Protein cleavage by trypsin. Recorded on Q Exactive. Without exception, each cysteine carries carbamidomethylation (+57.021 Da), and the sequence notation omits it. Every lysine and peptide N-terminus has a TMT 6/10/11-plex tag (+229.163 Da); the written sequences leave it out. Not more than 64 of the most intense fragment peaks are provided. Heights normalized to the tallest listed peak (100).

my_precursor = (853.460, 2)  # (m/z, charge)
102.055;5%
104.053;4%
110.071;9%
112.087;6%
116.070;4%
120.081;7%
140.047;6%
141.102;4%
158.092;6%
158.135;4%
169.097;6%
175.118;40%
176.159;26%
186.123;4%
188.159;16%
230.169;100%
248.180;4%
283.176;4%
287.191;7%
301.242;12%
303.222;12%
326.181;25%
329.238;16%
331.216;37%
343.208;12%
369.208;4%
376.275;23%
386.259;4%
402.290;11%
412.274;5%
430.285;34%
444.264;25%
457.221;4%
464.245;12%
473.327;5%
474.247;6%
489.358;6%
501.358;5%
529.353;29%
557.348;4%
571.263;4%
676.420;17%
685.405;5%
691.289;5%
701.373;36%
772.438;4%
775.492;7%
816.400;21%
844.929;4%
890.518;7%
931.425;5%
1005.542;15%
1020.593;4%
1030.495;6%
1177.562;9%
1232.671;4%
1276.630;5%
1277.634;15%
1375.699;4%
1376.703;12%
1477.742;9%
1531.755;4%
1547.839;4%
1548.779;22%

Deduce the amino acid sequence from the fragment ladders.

Precursor record: m/z 853.460 | charge 2+ | neutral mass 1704.905 Da.

y series (read from the C-terminus; start 19.018, water plus a proton):
y1 175.118: +156.100 = R
y3 343.208: +168.090 = a mass that would fit A + P
y4 474.247: +131.039 = M
y6 701.373: +227.126 = a mass that would fit A + R, or L/I + N, or Q + V
y7 816.400: +115.027 = D
y8 931.425: +115.025 = D
y9 1030.495: +99.070 = V
y10 1177.562: +147.067 = F
y11 1276.630: +99.068 = V
y12 1375.699: +99.069 = V
Last y ion to MH+: 330.21 = T with the terminal +229.16

b ladder as read from the N-terminus, with a proton (1.007) as the base:
b1 331.216: +330.209 = T with the terminal +229.16
b2 430.285: +99.069 = V
b3 529.353: +99.068 = V
b4 676.420: +147.067 = F
b5 775.492: +99.072 = V
b6 890.518: +115.026 = D
b7 1005.542: +115.024 = D
b9 1232.671: +227.129 = a mass that would fit A + R, or L/I + N, or Q + V

What the steps support is TVVFVDD[227.129 Da]M[168.090 Da]R; they leave the rest open.

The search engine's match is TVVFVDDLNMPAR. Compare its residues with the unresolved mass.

227.129 = LN (calculated 227.127)
168.090 = PA (calculated 168.090)
Whole peptide: calculated 1704.907 Da, measured 1704.905.

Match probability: 0.99
Peak annotations: 230.169 [intact tag], 175.118 [y1], 331.216 [b1], 701.373 [y6], 430.285 [b2], 529.353 [b3], 326.181 [y3-NH3], 816.400 [y7], 676.420 [b4], 1005.542 [b7], 303.222 [a1], 343.208 [y3], 402.290 [a2], 1177.562 [y10], 775.492 [b5], 120.081 [imm F], 890.518 [b6], 112.087 [imm R-NH3], 169.097 [internal PA], 1030.495 [y9], 158.092 [y1-NH3], 474.247 [y4], 1276.630 [y11], 501.358 [a3], 931.425 [y8], 412.274 [b2-H2O], 1232.671 [b9], 571.263 [y5-NH3], 1375.699 [y12], 457.221 [y4-NH3], 141.102 [internal PA-CO], 104.053 [imm M]